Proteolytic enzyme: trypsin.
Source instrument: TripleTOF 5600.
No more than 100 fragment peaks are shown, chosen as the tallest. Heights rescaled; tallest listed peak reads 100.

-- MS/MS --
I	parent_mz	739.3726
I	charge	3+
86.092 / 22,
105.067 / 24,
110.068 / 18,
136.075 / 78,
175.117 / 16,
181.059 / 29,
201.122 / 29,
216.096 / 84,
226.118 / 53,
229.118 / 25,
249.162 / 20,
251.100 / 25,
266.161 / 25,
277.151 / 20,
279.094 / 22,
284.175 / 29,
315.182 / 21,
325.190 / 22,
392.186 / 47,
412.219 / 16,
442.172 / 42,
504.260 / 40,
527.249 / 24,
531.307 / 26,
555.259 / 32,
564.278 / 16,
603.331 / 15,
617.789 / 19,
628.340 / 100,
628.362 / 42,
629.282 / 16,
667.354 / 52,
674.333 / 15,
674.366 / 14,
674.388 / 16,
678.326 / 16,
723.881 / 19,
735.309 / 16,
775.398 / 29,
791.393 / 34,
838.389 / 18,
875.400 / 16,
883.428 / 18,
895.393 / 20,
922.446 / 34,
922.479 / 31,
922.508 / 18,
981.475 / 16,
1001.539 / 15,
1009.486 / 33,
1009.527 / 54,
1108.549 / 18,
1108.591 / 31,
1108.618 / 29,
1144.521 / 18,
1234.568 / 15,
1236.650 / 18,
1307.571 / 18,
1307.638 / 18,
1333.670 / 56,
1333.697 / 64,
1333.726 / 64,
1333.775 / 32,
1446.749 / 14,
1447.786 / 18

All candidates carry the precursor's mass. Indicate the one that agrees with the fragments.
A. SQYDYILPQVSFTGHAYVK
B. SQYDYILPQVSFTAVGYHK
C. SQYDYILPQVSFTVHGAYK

The answer is B. b and y ions matched to peaks: 13 for A, 15 for B and 13 for C.

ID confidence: 0.99
Assignments:
* 284.18 = y2 +HK
* 504.26 = y4 +GY
* 603.33 = y5 +V
* 674.37 = y6 +A
* 775.40 = y7 +T
* 922.48 = y8 +F
* 1009.53 = y9 +S
* 1108.59 = y10 +V
* 1236.65 = y11 +Q
* 1333.70 = y12 +P
* 667.35 = y12++
* 723.88 = y13++ +L
* 216.10 = b2 +SQ
* 883.43 = b7
* 1108.55 = b9 +PQ
* 266.16 = y2-H2O
* 325.19 = internal PQV
* 392.19 = internal DYI
* 412.22 = internal PQVS
* 136.08 = imm. Y